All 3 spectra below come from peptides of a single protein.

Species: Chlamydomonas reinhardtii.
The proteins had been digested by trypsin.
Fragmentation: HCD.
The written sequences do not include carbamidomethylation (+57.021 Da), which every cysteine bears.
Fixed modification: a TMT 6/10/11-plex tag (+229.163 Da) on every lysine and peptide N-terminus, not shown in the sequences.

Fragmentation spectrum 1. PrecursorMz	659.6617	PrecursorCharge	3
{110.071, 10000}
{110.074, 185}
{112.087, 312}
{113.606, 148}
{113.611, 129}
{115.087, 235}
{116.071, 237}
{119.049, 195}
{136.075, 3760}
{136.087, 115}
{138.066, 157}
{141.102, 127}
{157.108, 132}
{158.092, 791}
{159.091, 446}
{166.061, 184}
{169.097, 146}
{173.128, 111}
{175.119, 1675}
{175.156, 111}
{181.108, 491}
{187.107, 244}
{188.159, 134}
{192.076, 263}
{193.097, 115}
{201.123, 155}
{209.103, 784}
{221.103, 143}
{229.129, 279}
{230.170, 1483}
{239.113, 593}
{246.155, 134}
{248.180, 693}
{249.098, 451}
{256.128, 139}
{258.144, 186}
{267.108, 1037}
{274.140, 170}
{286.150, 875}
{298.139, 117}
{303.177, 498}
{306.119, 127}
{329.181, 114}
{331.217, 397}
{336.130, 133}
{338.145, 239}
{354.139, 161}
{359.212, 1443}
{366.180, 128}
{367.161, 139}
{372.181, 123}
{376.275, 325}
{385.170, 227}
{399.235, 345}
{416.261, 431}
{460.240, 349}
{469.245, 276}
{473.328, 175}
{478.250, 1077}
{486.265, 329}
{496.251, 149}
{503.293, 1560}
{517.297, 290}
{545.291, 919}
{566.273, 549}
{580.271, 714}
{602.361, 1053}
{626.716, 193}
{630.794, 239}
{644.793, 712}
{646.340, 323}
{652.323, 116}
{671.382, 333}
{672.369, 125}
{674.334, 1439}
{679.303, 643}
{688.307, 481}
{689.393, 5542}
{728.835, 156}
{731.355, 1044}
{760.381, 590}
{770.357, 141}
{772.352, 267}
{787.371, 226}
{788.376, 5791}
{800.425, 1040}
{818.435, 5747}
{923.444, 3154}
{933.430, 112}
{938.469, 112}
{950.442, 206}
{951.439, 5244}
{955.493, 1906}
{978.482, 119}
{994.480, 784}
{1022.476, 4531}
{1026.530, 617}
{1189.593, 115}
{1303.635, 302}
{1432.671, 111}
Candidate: EWEGGYAHESVSLGAR (high)
Ion assignments:
| m/z | ion |
|---|---|
| 110.07 | immonium H |
| 112.09 | immonium R-NH3 |
| 136.08 | immonium Y |
| 157.11 | y1-H2O |
| 158.09 | y1-NH3 |
| 159.09 | immonium W |
| 169.10 | int. SV-H2O |
| 173.13 | int. SL-CO |
| 175.12 | y1 |
| 181.11 | int. AH-CO |
| 187.11 | int. SV |
| 201.12 | int. SL |
| 209.10 | int. AH |
| 229.13 | y2-NH3 |
| 230.17 | whole tag |
| 239.11 | int. HE-CO |
| 246.16 | y2 |
| 249.10 | int. HE-H2O |
| 256.13 | int. SVS-H2O |
| 258.14 | int. SLG |
| 267.11 | int. HE |
| 274.14 | int. SVS |
| 286.15 | y3-NH3 |
| 303.18 | y3 |
| 329.18 | int. SLGA |
| 331.22 | a1 |
| 336.13 | int. HES-H2O |
| 338.15 | int. AHE |
| 354.14 | int. HES |
| 359.21 | b1 |
| 399.24 | y4-NH3 |
| 416.26 | y4 |
| 469.25 | y9-H2O++ |
| 478.25 | y9++ |
| 486.27 | y5-NH3 |
| 503.29 | y5 |
| 517.30 | a2 |
| 545.29 | b2 |
| 580.27 | b8++ |
| 602.36 | y6 |
| 644.79 | b9++ |
| 646.34 | a3 |
| 652.32 | y13++ |
| 671.38 | y7-H2O |
| 672.37 | y7-NH3 |
| 674.33 | b3 |
| 679.30 | b10-H2O++ |
| 688.31 | b10++ |
| 689.39 | y7 |
| 728.84 | b11-H2O++ |
| 731.36 | b4 |
| 760.38 | a5 |
| 772.35 | b12-H2O++ |
| 788.38 | b5 |
| 800.43 | y8-H2O |
| 818.44 | y8 |
| 923.44 | a6 |
| 933.43 | b6-H2O |
| 938.47 | y9-NH3 |
| 951.44 | b6 |
| 955.49 | y9 |
| 994.48 | a7 |
| 1022.48 | b7 |
| 1026.53 | y10 |
| 1189.59 | y11 |
| 1303.64 | y13 |
| 1432.67 | y14 |

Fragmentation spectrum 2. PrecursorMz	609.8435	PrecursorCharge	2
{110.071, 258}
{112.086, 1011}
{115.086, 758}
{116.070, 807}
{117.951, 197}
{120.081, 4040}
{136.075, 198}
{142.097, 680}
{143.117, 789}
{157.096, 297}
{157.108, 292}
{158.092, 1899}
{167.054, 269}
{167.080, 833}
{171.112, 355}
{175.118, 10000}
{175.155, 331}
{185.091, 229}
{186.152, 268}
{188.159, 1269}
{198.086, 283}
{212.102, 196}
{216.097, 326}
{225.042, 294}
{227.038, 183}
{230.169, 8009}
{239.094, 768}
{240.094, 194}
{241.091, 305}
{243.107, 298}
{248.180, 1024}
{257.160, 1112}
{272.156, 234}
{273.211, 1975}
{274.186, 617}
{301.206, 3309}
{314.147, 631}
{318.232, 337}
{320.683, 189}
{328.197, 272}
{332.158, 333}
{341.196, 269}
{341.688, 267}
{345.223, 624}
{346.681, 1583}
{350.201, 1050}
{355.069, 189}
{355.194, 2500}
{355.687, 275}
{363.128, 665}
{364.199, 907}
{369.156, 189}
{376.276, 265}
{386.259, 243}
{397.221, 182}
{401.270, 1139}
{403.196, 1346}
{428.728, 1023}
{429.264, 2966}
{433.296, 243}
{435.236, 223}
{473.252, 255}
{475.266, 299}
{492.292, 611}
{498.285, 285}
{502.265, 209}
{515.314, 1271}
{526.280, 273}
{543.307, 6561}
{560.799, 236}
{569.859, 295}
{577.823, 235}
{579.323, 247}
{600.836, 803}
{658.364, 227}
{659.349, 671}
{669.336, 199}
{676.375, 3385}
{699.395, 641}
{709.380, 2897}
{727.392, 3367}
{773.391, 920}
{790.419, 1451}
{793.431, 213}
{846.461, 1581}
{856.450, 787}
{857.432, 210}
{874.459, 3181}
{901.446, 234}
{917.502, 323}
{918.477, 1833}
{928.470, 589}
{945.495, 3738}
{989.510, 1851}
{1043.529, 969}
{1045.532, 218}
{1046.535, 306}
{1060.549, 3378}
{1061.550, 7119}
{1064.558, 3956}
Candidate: AQNPSFAVR (high)
Ion assignments:
| m/z | ion |
|---|---|
| 112.09 | immonium R-NH3 |
| 120.08 | immonium F |
| 143.12 | int. AV-CO |
| 157.10 | int. PS-CO |
| 157.11 | y1-H2O |
| 158.09 | y1-NH3 |
| 167.08 | int. PS-H2O |
| 171.11 | int. AV |
| 175.12 | y1 |
| 185.09 | int. PS |
| 212.10 | int. NP |
| 230.17 | whole tag |
| 243.11 | int. QN |
| 257.16 | y2-NH3 |
| 273.21 | a1 |
| 274.19 | y2 |
| 301.21 | b1 |
| 314.15 | int. PSF-H2O |
| 328.20 | y3-NH3 |
| 332.16 | int. PSF |
| 345.22 | y3 |
| 401.27 | a2 |
| 403.20 | int. PSFA |
| 429.26 | b2 |
| 475.27 | y4-NH3 |
| 492.29 | y4 |
| 502.27 | int. PSFAV |
| 515.31 | a3 |
| 526.28 | b3-NH3 |
| 543.31 | b3 |
| 579.32 | y5 |
| 600.84 | p-H2O++ |
| 658.36 | y6-H2O |
| 659.35 | y6-NH3 |
| 676.38 | y6 |
| 699.40 | a5 |
| 709.38 | b5-H2O |
| 727.39 | b5 |
| 773.39 | y7-NH3 |
| 790.42 | y7 |
| 846.46 | a6 |
| 856.45 | b6-H2O |
| 857.43 | b6-NH3 |
| 874.46 | b6 |
| 901.45 | y8-NH3 |
| 917.50 | a7 |
| 918.48 | y8 |
| 928.47 | b7-NH3 |
| 945.50 | b7 |

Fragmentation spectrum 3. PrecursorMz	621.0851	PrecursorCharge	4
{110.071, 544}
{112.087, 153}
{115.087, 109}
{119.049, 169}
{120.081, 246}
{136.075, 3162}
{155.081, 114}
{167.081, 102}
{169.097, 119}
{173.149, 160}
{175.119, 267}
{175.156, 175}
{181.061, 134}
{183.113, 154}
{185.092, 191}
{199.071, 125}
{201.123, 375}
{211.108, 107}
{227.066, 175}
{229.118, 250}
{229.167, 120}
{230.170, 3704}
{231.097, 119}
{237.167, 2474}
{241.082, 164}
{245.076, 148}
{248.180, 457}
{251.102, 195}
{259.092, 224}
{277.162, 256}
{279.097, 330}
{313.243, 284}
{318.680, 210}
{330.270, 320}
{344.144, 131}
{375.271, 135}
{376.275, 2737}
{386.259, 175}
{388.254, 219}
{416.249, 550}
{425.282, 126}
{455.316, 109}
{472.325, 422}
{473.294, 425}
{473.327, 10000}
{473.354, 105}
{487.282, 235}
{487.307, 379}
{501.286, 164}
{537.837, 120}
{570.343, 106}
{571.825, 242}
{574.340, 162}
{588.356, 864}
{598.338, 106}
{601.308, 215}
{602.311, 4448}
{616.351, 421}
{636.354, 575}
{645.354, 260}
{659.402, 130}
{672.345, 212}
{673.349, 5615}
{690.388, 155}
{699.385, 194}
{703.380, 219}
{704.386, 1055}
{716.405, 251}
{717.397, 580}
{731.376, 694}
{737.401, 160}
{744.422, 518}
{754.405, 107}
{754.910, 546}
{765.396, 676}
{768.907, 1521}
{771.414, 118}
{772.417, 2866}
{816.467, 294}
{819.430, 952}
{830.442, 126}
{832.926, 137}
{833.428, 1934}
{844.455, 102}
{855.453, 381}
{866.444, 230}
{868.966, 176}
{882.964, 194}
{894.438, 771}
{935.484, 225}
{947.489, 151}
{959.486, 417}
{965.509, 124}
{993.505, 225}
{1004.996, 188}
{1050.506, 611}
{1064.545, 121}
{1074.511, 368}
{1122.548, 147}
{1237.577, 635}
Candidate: WADAVYDKEEVEDPK (high)
Ion assignments:
| m/z | ion |
|---|---|
| 136.08 | immonium Y |
| 201.12 | int. EV-CO |
| 211.11 | int. EV-H2O |
| 227.07 | int. ED-H2O |
| 229.12 | int. EV |
| 230.17 | whole tag |
| 231.10 | int. EE-CO |
| 237.17 | y2++ |
| 241.08 | int. EE-H2O |
| 245.08 | int. ED |
| 251.10 | int. YD-CO |
| 259.09 | int. EE |
| 279.10 | int. YD |
| 344.14 | int. VED |
| 376.28 | y1 |
| 388.25 | a1 |
| 416.25 | b1 |
| 455.32 | y2-H2O |
| 473.29 | int. DK |
| 473.33 | y2 |
| 487.28 | b2 |
| 487.31 | int. KE |
| 570.34 | y3-H2O |
| 588.36 | y3 |
| 598.34 | int. KEE-H2O |
| 602.31 | b3 |
| 616.35 | int. KEE |
| 636.35 | int. YDK |
| 645.35 | a4 |
| 673.35 | b4 |
| 699.39 | y4-H2O |
| 704.39 | b8++ |
| 716.41 | y8++ |
| 717.40 | y4 |
| 731.38 | int. DKEE |
| 744.42 | a5 |
| 754.41 | b5-H2O |
| 765.40 | int. YDKE |
| 768.91 | b9++ |
| 772.42 | b5 |
| 816.47 | y5 |
| 833.43 | b10++ |
| 855.45 | y10++ |
| 882.96 | b11++ |
| 935.48 | b6 |
| 947.49 | b12++ |
| 1005.00 | b13++ |
| 1050.51 | b7 |

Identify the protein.
Fungal lipase-type domain-containing protein (CHLRE_09g390615v5, A0A2K3DE56).

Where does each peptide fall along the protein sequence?
WADAVYDKEEVEDPK (134-148), EWEGGYAHESVSLGAR (217-232), AQNPSFAVR (247-255).

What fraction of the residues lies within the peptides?
40 of its 483 residues (8%).